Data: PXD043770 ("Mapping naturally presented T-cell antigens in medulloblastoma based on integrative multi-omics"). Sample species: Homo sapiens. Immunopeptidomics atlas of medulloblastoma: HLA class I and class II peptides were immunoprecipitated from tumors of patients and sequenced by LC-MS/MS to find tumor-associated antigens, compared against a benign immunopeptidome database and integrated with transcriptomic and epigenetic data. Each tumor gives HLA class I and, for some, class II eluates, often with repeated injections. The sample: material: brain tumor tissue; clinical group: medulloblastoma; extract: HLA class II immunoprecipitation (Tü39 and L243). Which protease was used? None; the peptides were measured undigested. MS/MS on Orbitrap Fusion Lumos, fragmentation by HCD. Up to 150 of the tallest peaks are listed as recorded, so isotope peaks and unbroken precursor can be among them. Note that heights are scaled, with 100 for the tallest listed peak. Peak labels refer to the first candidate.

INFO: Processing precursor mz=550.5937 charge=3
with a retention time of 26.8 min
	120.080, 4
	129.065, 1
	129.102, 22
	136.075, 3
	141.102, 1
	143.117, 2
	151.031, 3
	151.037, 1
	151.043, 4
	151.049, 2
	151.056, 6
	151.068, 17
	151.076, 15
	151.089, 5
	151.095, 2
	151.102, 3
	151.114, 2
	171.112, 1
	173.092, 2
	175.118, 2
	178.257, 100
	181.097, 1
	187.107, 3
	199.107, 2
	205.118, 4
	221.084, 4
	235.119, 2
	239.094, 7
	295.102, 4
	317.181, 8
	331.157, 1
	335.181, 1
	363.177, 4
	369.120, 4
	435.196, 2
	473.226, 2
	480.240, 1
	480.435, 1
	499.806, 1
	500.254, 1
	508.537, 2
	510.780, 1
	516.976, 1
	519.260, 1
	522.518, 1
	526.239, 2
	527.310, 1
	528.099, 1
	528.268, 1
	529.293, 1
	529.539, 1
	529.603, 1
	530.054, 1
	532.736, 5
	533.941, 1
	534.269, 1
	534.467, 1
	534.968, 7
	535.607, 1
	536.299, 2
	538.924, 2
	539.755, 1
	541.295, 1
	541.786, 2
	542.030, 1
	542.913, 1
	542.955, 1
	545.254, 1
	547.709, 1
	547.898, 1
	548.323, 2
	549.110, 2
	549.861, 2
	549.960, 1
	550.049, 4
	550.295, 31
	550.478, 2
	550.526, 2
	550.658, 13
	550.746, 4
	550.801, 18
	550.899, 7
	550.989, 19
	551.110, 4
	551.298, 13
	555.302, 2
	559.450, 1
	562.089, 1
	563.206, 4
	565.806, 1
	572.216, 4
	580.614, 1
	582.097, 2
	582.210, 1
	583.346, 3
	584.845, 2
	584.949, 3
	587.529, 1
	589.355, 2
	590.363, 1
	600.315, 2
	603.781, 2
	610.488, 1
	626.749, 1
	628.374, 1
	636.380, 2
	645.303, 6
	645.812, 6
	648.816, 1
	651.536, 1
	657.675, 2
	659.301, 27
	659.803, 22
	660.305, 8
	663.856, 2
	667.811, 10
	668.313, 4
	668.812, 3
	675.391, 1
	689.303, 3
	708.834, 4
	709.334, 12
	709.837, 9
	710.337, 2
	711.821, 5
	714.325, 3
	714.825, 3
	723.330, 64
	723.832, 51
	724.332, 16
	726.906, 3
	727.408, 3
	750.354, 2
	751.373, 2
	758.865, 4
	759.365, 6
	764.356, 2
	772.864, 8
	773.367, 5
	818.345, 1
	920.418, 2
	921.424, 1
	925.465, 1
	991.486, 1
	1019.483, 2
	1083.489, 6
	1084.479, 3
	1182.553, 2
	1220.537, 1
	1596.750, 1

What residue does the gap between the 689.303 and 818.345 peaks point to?
For a gap of 129.042, the match is glutamate (E), with residue mass 129.043.

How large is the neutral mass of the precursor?
1648.759 Da, where the mass equals 3 times (m/z − 1.00728).

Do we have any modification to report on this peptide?
None.

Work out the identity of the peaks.
| m/z | ion |
|---|---|
| 205.12 | y2 +VS |
| 129.07 | b2 +GA |
| 363.18 | b4 +PH |
| 526.24 | b5 +Y |
| 689.30 | b6 +Y |
| 818.35 | b7 +E |
| 659.30 | b12++ |
| 723.33 | b13++ +Q |
| 772.86 | b14++ +V |
| 187.11 | y2-H2O |
| 714.33 | b13-H2O++ |
| 764.36 | b14-NH3++ |
| 335.18 | a4 |
| 136.08 | immonium Y |
| 659.80 | b12++ M+1 |
| 660.31 | b12++ M+2 |
| 714.83 | b13-H2O++ M+1 |
| 723.83 | b13++ M+1 |
| 724.33 | b13++ M+2 |
| 773.37 | b14++ M+1 |

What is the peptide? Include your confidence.
1. GAPHYYEQTRGGQVS	99%

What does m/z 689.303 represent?
m/z 689.303 represents b6, namely the first 6 residues (GAPHYY), charge 1+.

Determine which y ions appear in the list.
y2.

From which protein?
Integrin alpha-D (ITGAD, Q13349), residues 478 to 492 (other genes whose proteins hold it: 2).

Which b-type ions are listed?
b2, b4, b5, b6, b7, b12, b13 and b14.